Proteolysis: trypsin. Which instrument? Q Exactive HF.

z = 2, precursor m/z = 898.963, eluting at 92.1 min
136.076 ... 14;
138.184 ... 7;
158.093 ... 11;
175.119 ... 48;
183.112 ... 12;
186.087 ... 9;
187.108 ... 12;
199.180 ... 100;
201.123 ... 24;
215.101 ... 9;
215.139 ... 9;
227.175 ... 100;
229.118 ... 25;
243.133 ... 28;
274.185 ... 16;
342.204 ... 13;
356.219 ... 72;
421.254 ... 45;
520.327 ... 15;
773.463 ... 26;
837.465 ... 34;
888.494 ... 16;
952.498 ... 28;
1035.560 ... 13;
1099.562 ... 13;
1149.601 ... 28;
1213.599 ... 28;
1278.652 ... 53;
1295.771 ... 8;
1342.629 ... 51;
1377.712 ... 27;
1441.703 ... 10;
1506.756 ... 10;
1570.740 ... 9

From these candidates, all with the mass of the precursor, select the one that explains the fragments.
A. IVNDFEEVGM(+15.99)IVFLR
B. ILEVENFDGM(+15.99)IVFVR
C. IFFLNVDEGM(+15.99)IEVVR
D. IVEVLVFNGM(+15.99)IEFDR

Selected: B, ILEVENFDGM(+15.99)IVFVR. Number of matched b and y ions: 1 for A, 13 for B, 2 for C and 2 for D.

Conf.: 99%
Identified fragments: y1-NH3 at 158.093; y1 at 175.119; a2 at 199.180; int EV-CO at 201.123; int LE-CO at 215.139; b2 at 227.175; int EV at 229.118; int LE at 243.133; y2 at 274.185; int LEV at 342.204; b3 at 356.219; y3 at 421.254; y4 at 520.327; y7-CH4SO at 773.463; y7 at 837.465; y8-CH4SO at 888.494; y8 at 952.498; y9-CH4SO at 1035.560; y9 at 1099.562; y10-CH4SO at 1149.601; y10 at 1213.599; y11-CH4SO at 1278.652; y11 at 1342.629; y12-CH4SO at 1377.712; y12 at 1441.703; y13-CH4SO at 1506.756; y13 at 1570.740